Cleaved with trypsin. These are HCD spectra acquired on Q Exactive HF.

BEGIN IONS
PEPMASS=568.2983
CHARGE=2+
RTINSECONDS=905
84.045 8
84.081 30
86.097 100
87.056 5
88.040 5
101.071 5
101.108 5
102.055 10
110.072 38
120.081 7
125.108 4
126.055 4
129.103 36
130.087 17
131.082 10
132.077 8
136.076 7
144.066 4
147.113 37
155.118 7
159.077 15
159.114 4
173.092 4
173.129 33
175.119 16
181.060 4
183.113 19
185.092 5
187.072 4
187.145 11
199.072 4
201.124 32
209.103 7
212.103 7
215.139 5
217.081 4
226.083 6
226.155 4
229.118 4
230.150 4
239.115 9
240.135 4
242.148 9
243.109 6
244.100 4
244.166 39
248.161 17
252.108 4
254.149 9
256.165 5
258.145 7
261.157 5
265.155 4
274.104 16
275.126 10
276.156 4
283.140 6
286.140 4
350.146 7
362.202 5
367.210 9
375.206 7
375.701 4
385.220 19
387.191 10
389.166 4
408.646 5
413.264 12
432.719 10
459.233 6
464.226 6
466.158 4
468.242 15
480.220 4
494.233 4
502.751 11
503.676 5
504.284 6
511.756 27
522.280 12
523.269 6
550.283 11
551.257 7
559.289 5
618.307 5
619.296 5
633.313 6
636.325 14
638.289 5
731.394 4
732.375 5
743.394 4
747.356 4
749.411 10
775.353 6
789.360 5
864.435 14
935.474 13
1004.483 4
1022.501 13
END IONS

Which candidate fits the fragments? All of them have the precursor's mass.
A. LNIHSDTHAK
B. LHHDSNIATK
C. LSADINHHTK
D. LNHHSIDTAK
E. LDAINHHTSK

C.

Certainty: 0.99
Peak annotations:
147.11 → y1
248.16 → y2
385.22 → y3
522.28 → y4
636.33 → y5
749.41 → y6
375.21 → y6²⁺
864.44 → y7
432.72 → y7²⁺
935.47 → y8
468.24 → y8²⁺
1022.50 → y9
511.76 → y9²⁺
201.12 → b2
387.19 → b4
129.10 → y1-H2O
130.09 → y1-NH3
230.15 → y2-H2O
367.21 → y3-H2O
618.31 → y5-H2O
619.30 → y5-NH3
731.39 → y6-H2O
732.38 → y6-NH3
459.23 → y8-H2O²⁺
1004.48 → y9-H2O
502.75 → y9-H2O²⁺
183.11 → b2-H2O
254.15 → b3-H2O
173.13 → a2
244.17 → a3
559.29 → p-H2O²⁺
131.08 → SA-CO internal
159.08 → SA internal
187.07 → AD internal
229.12 → DI internal
239.12 → HT internal
252.11 → NH internal
274.10 → SAD internal
275.13 → HH internal
480.22 → DINH internal
84.08 → Imm-K-NH3
86.10 → Imm-L/I
87.06 → Imm-N
88.04 → Imm-D
101.11 → Imm-K
110.07 → Imm-H